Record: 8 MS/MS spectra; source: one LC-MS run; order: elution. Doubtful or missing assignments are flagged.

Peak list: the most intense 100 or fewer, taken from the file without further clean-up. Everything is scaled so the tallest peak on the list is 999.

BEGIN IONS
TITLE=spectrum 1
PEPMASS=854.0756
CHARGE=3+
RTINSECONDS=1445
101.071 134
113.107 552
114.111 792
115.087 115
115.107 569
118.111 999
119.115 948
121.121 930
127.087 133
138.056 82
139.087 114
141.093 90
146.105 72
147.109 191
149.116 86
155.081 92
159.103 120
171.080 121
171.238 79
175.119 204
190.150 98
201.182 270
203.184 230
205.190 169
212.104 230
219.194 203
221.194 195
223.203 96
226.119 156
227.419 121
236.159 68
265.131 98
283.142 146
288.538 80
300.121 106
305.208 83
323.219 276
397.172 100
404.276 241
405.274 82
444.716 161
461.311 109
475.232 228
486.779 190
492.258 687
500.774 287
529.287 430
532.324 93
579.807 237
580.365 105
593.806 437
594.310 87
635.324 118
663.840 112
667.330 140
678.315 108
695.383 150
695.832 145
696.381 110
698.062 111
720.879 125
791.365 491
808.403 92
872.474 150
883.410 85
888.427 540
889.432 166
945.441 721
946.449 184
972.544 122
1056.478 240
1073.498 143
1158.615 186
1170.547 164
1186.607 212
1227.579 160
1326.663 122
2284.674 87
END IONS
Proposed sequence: (itraq8)-RGP(ox)P(ox)GAQGEM(ox)GPQGPP(ox)GEP(ox)GFR 70% / something unlisted 30%
Measured neutral mass: 2559.205 Da
Matched peaks: 101.07 = Imm-Q; 113.11 = reporter ion; 114.11 = reporter ion; 115.11 = reporter ion; 118.11 = reporter ion; 119.12 = reporter ion; 121.12 = reporter ion; 127.09 = int GP-CO; 155.08 = int GP; 175.12 = y1+; 226.12 = int PQ; 397.17 = int PP(ox)GE; 444.72 = y8++; 461.31 = b1+; 475.23 = y4-NH3+; 492.26 = y4+; 500.77 = b7++; 529.29 = b8++; 593.81 = b9++; 594.31 = b9++ iso1; 667.33 = b10++; 678.32 = y6+; 695.83 = b11++; 791.37 = y7+; 808.40 = b13++; 872.47 = b6+; 888.43 = y8+; 889.43 = y8+ iso1; 945.44 = y9+; 946.45 = y9+ iso1; 1056.48 = y10-NH3+; 1073.50 = y10+; 1158.62 = a9+; 1170.55 = y11+; 1186.61 = b9+; 1227.58 = y12+; 1326.66 = b11-CH4SO+

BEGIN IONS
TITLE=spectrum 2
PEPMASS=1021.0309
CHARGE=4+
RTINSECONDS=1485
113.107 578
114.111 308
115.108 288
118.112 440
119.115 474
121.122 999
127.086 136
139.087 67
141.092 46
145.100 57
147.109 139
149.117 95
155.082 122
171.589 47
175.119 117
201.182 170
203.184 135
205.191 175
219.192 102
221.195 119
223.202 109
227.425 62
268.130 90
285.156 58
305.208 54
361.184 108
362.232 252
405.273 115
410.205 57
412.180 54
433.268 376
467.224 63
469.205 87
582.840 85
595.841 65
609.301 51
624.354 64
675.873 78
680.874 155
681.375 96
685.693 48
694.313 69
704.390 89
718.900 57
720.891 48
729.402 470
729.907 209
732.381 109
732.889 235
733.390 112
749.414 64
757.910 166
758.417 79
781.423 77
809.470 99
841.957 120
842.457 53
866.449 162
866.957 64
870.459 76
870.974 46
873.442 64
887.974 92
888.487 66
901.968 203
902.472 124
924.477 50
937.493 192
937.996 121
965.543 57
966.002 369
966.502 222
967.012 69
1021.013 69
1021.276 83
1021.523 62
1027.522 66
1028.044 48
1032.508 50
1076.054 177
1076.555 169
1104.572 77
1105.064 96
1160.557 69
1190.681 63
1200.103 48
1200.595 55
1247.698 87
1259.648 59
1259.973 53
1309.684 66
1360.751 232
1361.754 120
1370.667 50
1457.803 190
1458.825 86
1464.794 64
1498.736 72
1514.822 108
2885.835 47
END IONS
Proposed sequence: (itraq8)-GAP(ox)GEK(itraq8)GEGGPP(ox)GAAGPP(ox)GGSGPAGPP(ox)GP(ox)QGVK(itraq8)GER 70% / something unlisted 30%
Measured neutral mass: 4080.094 Da
Matched peaks: 113.11 = reporter ion; 114.11 = reporter ion; 115.11 = reporter ion; 118.11 = reporter ion; 119.12 = reporter ion; 121.12 = reporter ion; 127.09 = int GP-CO; 155.08 = int GP; 175.12 = y1+; 268.13 = int GPP(ox); 285.16 = int QGV; 361.18 = y3+; 362.23 = b1+; 405.27 = a2+; 410.21 = int PP(ox)GAA; 412.18 = int P(ox)GP(ox)Q; 433.27 = b2+; 467.22 = int PP(ox)GAAG; 469.21 = int P(ox)GP(ox)QG; 582.84 = b6++; 595.84 = y8++; 624.35 = y9++; 675.87 = b8++; 680.87 = y10++; 681.38 = y10++ iso1; 704.39 = b9++; 720.89 = y11-NH3++; 729.40 = y11++; 729.91 = y11++ iso1; 732.38 = b5+; 732.89 = b10++; 733.39 = b10++ iso1; 749.41 = y12-NH3++; 757.91 = y12++; 758.42 = y12++ iso1; 781.42 = b11++; 841.96 = y14++; 842.46 = y14++ iso1; 866.45 = b13++; 866.96 = b13++ iso1; 870.46 = y15++; 901.97 = b14++; 902.47 = b14++ iso1; 937.49 = b15++; 938.00 = b15++ iso1; 966.00 = b16++; 966.50 = b16++ iso1; 967.01 = b16++ iso2; 1027.52 = y19++; 1076.05 = y20++; 1076.56 = y20++ iso1; 1104.57 = y21++; 1105.06 = y21++ iso1; 1190.68 = y8+; 1200.10 = b22++; 1200.60 = b22++ iso1; 1247.70 = y9+; 1360.75 = y10+; 1361.75 = y10+ iso1; 1457.80 = y11+; 1464.79 = b10+; 1514.82 = y12+

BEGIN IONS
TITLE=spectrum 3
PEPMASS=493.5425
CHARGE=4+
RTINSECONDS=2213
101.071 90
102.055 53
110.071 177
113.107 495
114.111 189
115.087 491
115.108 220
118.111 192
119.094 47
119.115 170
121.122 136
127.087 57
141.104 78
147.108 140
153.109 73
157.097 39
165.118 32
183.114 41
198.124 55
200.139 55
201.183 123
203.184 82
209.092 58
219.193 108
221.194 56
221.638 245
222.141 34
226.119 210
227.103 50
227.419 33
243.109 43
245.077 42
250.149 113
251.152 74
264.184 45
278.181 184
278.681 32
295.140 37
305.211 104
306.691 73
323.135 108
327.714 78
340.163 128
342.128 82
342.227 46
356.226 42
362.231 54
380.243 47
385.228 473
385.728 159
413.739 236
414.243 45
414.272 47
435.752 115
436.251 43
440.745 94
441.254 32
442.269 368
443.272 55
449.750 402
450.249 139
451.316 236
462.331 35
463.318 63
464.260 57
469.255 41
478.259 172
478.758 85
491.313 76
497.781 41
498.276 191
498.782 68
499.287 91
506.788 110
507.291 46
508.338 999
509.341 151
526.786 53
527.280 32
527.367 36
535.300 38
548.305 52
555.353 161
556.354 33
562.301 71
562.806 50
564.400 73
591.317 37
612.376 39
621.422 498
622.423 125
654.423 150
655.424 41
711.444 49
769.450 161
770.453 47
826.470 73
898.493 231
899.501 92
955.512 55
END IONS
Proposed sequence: unidentified
Measured neutral mass: 1970.141 Da

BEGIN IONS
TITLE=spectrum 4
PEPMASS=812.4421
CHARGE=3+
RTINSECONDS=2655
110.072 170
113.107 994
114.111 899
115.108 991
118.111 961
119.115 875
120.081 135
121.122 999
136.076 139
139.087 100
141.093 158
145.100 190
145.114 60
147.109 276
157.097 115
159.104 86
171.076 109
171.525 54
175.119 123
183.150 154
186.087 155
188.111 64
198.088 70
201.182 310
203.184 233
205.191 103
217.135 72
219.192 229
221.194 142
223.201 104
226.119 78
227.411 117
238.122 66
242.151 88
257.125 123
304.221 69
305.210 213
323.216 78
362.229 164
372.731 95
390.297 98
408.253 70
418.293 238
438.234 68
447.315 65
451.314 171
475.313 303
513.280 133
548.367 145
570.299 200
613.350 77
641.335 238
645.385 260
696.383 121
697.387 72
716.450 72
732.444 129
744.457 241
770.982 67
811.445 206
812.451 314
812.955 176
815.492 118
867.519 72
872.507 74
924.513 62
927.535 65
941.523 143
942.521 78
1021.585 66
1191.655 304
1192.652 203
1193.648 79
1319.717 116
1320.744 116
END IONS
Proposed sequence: (itraq8)-GLP(ox)GVAGSVGEP(ox)GPLGIAGPP(ox)GAR 70% / something unlisted 30%
Measured neutral mass: 2434.304 Da
Matched peaks: 113.11 = reporter ion; 114.11 = reporter ion; 115.11 = reporter ion; 118.11 = reporter ion; 119.12 = reporter ion; 121.12 = reporter ion; 175.12 = y1+; 226.12 = int AGP; 242.15 = int GIA; 305.21 = intact tag; 362.23 = b1+; 438.23 = int P(ox)GPLG; 447.32 = a2+; 475.31 = b2+; 513.28 = y5+; 570.30 = y6+; 641.34 = y7+; 645.39 = b4+; 744.46 = b5+; 815.49 = b6+; 872.51 = b7+; 924.51 = y10+; 941.52 = b8-H2O+; 942.52 = b8-H2O+ iso1; 1021.59 = y11+; 1191.66 = y13+; 1192.65 = y13+ iso1; 1193.65 = y13+ iso2

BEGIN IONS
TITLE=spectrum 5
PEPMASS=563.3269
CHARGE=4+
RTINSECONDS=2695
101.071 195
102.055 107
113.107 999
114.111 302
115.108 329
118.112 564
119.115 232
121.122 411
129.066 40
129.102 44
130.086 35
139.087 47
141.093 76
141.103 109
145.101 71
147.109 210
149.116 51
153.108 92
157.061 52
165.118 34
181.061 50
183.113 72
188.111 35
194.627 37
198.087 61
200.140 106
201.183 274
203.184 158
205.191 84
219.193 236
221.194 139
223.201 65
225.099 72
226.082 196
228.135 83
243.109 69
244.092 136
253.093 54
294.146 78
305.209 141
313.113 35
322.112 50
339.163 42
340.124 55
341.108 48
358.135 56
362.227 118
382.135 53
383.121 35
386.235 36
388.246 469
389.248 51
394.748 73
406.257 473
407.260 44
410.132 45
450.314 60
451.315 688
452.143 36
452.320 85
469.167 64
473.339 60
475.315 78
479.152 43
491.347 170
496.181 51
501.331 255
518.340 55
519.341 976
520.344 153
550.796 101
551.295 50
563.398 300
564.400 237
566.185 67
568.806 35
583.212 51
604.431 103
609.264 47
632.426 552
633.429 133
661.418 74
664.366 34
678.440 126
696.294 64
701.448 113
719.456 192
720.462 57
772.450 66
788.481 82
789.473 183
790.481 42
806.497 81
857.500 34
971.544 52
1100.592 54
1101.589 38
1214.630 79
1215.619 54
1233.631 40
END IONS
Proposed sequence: unknown
Measured neutral mass: 2249.278 Da

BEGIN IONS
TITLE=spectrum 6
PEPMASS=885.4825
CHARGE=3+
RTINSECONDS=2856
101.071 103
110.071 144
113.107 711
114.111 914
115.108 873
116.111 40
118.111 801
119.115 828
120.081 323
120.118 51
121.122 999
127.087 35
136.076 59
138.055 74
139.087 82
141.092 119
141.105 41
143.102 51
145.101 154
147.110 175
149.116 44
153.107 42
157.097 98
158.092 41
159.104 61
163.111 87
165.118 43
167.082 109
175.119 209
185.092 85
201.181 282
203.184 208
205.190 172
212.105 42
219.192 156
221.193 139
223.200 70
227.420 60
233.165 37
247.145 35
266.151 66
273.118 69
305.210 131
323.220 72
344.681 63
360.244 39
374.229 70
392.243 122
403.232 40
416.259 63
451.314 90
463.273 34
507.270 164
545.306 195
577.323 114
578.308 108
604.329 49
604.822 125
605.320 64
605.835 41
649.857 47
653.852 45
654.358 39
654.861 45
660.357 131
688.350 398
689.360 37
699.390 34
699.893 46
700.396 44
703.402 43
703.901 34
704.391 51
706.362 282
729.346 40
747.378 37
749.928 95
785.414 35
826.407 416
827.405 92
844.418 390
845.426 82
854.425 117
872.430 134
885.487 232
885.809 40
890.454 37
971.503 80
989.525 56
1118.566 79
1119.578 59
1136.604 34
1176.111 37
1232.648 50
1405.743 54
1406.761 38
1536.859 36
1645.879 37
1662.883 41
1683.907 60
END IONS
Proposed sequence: (itraq8)-SDAQPSVFLFK(itraq8)PSD(-h2o)EQLR 70% / (itraq8)-SDAQPSVFLFK(itraq8)PS(-h2o)DEQLR 15%
The site of the modification is ambiguous.
Protein: Ig-like domain-containing protein (A0A8C2NQS3) | Measured neutral mass: 2653.426 Da
Matched peaks, assuming the first: 101.07 = Imm-Q; 113.11 = reporter ion; 114.11 = reporter ion; 115.11 = reporter ion; 116.11 = reporter ion; 118.11 = reporter ion; 119.12 = reporter ion; 120.12 = reporter ion; 121.12 = reporter ion; 158.09 = y1-NH3+; 175.12 = y1+; 305.21 = intact tag; 392.24 = b1+; 416.26 = y3+; 507.27 = b2+; 545.31 = y4+; 578.31 = b3+; 688.35 = b4-H2O+; 703.40 = y9++; 703.90 = y9++ iso1; 706.36 = b4+; 729.35 = y6+; 785.41 = b5-H2O+; 826.41 = y7+; 827.41 = y7+ iso1; 872.43 = b6-H2O+; 885.49 = precursor+++; 890.45 = b6+; 971.50 = b7-H2O+; 989.53 = b7+; 1118.57 = b8-H2O+; 1119.58 = b8-H2O+ iso1; 1136.60 = b8+; 1232.65 = b9-NH3+

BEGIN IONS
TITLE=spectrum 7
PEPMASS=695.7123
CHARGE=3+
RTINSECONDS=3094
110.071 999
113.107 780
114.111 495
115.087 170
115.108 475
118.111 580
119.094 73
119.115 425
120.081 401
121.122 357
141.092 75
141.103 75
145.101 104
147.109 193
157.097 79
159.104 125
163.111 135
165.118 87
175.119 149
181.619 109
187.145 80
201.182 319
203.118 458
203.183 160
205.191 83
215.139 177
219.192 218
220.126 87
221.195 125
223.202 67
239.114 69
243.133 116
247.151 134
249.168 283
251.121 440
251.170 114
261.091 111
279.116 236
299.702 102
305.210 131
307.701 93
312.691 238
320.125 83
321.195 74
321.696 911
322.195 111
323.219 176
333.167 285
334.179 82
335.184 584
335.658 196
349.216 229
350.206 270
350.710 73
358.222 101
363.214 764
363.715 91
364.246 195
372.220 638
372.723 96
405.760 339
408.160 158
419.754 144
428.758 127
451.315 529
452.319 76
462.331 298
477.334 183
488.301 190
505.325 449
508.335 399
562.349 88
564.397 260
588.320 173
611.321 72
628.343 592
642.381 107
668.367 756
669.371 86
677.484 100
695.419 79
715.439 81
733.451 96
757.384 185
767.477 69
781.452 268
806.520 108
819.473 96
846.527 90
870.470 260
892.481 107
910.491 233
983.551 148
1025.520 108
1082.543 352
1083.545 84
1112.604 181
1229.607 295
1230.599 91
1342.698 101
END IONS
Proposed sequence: (itraq8)-SLHTLFGDE(cam)LC(cam)K(itraq8) 25% / something unlisted 75%
Measured neutral mass: 2084.115 Da
Matched peaks: 110.07 = Imm-H; 113.11 = reporter ion; 114.11 = reporter ion; 115.11 = reporter ion; 118.11 = reporter ion; 119.12 = reporter ion; 121.12 = reporter ion; 305.21 = intact tag; 312.69 = b3-H2O++; 320.13 = int FGD; 321.70 = b3++; 322.20 = b3++ iso1; 363.21 = b4-H2O++; 363.72 = b4-H2O++ iso1; 364.25 = a1+; 372.22 = b4++; 372.72 = b4++ iso1; 419.75 = b5-H2O++; 428.76 = b5++; 451.32 = y1+; 452.32 = y1+ iso1; 477.33 = a2+; 505.33 = b2+; 588.32 = b8++; 642.38 = b3+; 892.48 = y4-H2O+; 910.49 = y4+; 1025.52 = y5+; 1082.54 = y6+; 1083.55 = y6+ iso1; 1229.61 = y7+; 1342.70 = y8+

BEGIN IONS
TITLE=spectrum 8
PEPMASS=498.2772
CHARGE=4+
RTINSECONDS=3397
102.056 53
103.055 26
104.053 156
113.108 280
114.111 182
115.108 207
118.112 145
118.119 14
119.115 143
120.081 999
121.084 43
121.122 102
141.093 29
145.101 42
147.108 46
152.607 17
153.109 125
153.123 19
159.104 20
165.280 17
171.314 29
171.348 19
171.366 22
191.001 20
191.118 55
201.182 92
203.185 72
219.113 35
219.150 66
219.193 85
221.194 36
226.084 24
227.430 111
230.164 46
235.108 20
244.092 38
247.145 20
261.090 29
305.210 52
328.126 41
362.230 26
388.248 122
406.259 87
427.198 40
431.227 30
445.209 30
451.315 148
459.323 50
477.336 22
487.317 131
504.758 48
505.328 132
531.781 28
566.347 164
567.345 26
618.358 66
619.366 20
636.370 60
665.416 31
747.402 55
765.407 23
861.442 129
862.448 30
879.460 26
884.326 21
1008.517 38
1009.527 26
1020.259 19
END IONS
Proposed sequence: unidentified
Measured neutral mass: 1989.080 Da

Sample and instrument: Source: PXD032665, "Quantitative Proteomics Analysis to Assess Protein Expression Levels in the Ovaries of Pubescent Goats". The sample comes from Capra hircus. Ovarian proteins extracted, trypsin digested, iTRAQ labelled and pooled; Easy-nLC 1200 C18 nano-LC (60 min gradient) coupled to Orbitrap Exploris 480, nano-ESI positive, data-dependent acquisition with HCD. Conditions of this sample: strain: Anhui white goat; material: ovary; itraq mix: prepubertal and pubertal ovaries. Protease used: trypsin.